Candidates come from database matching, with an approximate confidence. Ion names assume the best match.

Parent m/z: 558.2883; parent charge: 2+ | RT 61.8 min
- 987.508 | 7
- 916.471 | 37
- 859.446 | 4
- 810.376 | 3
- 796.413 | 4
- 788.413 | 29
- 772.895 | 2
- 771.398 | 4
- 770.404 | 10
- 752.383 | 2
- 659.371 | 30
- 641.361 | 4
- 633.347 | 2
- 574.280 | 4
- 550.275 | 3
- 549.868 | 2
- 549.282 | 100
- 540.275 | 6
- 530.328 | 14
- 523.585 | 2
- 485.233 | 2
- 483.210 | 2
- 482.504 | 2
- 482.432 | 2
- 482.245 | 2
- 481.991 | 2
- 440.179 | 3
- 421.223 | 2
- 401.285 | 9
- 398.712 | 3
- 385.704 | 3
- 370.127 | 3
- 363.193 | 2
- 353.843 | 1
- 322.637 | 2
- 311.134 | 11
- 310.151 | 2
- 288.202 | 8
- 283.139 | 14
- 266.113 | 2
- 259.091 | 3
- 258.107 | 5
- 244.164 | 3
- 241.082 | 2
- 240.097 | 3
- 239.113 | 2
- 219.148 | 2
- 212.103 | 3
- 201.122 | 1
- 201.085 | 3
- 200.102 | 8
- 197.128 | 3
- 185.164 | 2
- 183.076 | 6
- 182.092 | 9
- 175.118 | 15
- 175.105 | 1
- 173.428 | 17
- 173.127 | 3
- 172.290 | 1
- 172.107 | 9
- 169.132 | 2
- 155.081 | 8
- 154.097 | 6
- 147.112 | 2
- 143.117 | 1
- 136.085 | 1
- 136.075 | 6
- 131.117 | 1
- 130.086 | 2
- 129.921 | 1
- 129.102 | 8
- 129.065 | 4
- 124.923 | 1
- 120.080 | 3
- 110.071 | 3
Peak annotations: 175.118 = y1; 288.202 = y2; 401.285 = y3; 530.328 = y4; 659.371 = y5; 788.413 = y6; 859.446 = y7; 916.471 = y8; 987.508 = y9; 200.102 = b2; 641.361 = y5-H2O; 770.404 = y6-H2O; 385.704 = y6-H2O 2+; 421.223 = y7-H2O 2+; 182.092 = b2-H2O; 183.076 = b2-NH3; 239.113 = b3-H2O; 240.097 = b3-NH3; 310.151 = b4-H2O; 311.134 = b4-NH3; 440.179 = b5-NH3; 172.107 = a2; 549.282 = prec-H2O 2+; 129.065 = internal AG; 201.085 = internal AE; 241.082 = internal EE-H2O; 258.107 = internal GAE; 259.091 = internal EE
Assignment: QAGAEEELIR [firm, 99%]
PTMs: none | From protein: Hydrolase (ABID13_000081, A0A3E2VFF4) | Residues: 78-87 | Observed mass: 1114.562 Da

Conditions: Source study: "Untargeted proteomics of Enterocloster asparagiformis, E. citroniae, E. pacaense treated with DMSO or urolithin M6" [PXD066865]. Anaerobic cultures treated 4 h with 50 µM urolithin M6 or DMSO; cells pelleted, PBS-washed, sonicated in Tris/NaCl lysis buffer with protease inhibitors; soluble proteins analysed by untargeted LC-MS/MS on an Orbitrap Fusion. Conditions of this sample: material: cell lysate; treatment: vehicle (DMSO); time: 4 h. Cleavage enzyme: trypsin. The data come from Orbitrap Fusion.